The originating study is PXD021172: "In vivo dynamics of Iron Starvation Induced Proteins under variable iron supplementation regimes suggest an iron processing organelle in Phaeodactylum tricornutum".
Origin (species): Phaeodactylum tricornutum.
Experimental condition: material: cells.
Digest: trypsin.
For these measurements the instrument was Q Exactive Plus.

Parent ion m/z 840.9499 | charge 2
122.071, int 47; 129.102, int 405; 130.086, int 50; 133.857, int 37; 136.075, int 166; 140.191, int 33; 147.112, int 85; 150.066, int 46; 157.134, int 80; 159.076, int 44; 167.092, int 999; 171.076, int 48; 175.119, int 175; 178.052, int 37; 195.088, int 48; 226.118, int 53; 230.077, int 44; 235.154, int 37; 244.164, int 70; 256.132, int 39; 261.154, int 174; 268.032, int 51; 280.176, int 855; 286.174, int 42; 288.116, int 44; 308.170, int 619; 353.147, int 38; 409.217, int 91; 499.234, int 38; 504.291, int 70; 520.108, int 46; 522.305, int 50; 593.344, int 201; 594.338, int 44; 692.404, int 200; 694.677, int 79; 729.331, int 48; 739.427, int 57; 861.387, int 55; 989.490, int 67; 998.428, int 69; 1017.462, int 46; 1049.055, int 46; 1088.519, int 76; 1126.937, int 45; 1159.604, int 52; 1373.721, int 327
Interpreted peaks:
ion	m/z
y1+	147.11
y2+	261.15
y7+	861.39
y8+	989.49
y10+	1159.60
y12+	1373.72
b1+	195.09
b2+	308.17
b3+	409.22
b4+	522.31
b5+	593.34
b6+	692.40
y1-H2O+	129.10
y1-NH3+	130.09
y6-H2O+	729.33
b4-H2O+	504.29
a1+	167.09
a2+	280.18
internal ND	230.08
internal TLA	286.17
Potential peptides:
  (cam)-HITLAVKNDEELNK (confidence 50%)
  H(cam)ITLAVKNDEELNK (confidence 40%)
These differ only in where the modification sits.
Source protein: Histone H2A (PTTT1_LOCUS54845, A0A8J9X9J9) | Protein positions: 84-97 | Protein's organism: Phaeodactylum tricornutum | Neutral mass: 1679.885 Da